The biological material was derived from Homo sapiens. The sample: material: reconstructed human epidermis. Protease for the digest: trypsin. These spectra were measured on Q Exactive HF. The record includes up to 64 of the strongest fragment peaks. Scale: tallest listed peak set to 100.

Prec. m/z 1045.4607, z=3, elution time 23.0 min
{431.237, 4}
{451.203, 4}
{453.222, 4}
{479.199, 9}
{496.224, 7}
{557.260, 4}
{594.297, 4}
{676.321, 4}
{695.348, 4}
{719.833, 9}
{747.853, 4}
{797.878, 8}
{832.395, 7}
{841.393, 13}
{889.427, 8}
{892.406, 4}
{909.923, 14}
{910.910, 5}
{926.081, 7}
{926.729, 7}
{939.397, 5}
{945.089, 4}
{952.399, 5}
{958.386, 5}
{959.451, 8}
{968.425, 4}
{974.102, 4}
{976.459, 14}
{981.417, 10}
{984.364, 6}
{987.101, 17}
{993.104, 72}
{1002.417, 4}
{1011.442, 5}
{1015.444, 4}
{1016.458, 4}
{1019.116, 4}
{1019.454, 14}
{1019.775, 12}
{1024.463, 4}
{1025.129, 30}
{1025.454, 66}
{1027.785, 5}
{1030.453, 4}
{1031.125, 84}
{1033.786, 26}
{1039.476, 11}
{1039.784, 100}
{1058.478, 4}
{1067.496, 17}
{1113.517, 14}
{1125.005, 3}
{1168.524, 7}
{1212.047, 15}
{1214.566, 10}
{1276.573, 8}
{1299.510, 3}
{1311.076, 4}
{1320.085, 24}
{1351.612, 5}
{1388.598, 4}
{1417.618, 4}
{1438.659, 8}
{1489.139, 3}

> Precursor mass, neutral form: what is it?
First m/z − 1.00728, then × 3: 3133.360 Da.

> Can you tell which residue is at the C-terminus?
R, that is, arginine.

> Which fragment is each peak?
431.24 y4
479.20 b5-NH3
496.22 b5
557.26 y10++
594.30 y5
676.32 y12++
695.35 y6
719.83 y13++
797.88 y15++
832.40 y7
841.39 y16++
889.43 y8
909.92 y17++
952.40 b19-NH3++
959.45 y18++
976.46 y9
984.36 b10-NH3
993.10 y29+++
1002.42 b20-H2O++
1011.44 b20++
1039.78 parent-NH3+++
1058.48 y20-H2O++
1067.50 y20++
1113.52 y10
1125.01 y21++
1168.52 y22++
1212.05 y23++
1214.57 y11
1276.57 y24++
1299.51 b13-NH3
1311.08 y25-H2O++
1320.09 y25++
1351.61 y12
1388.60 y26++
1438.66 y13
1489.14 y29++

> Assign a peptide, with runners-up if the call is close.
- R(cit)GSGHSESSDSEVHSGVSHTHSGHTYGQAR, probability 0.90